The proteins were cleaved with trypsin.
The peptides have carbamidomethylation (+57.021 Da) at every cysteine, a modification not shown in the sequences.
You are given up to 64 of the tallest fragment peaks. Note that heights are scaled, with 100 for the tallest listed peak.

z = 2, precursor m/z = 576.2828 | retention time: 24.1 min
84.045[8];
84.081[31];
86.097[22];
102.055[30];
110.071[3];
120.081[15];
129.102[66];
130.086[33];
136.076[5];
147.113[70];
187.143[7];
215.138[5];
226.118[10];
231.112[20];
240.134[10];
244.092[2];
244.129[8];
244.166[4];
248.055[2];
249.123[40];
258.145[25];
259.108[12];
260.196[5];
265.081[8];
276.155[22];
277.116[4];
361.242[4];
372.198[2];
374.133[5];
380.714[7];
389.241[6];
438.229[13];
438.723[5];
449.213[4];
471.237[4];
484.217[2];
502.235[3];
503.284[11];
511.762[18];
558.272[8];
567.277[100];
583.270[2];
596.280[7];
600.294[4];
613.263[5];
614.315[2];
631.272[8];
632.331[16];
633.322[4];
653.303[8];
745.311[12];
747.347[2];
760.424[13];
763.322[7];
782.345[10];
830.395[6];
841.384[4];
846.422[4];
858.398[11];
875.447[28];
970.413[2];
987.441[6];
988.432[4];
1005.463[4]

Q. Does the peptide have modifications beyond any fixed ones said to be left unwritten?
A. No, none.

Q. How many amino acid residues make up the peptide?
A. Peptide length = 9 residues.

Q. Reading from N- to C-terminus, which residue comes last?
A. It is lysine (K).

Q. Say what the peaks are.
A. 147.11 [y1] | 276.16 [y2] | 389.24 [y3] | 503.28 [y4] | 632.33 [y5] | 760.42 [y6] | 380.71 [y6(2+)] | 875.45 [y7] | 438.23 [y7(2+)] | 511.76 [y8(2+)] | 277.12 [b2] | 763.32 [b6] | 1005.46 [b8] | 129.10 [y1-H2O] | 130.09 [y1-NH3] | 258.15 [y2-H2O] | 614.32 [y5-H2O] | 372.20 [y6-NH3(2+)] | 259.11 [b2-H2O] | 374.13 [b3-H2O] | 502.24 [b4-H2O] | 631.27 [b5-H2O] | 745.31 [b6-H2O] | 858.40 [b7-H2O] | 987.44 [b8-H2O] | 988.43 [b8-NH3] | 102.06 [a1] | 249.12 [a2] | 567.28 [precursor-H2O(2+)] | 244.09 [internal-EN] | 244.13 [internal-DK] | 84.05 [imm E-H2O] | 84.08 [imm K-NH3] | 86.10 [imm L/I] | 120.08 [imm F]

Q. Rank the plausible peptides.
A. EFDKENIEK
Confidence in the match: confident
Probable second peptide in the scan: REYFGETNEDVNKK (3+, m/z 576.94): 449.21 [b3] | 596.28 [b4] | 653.30 [b5] | 782.35 [b6]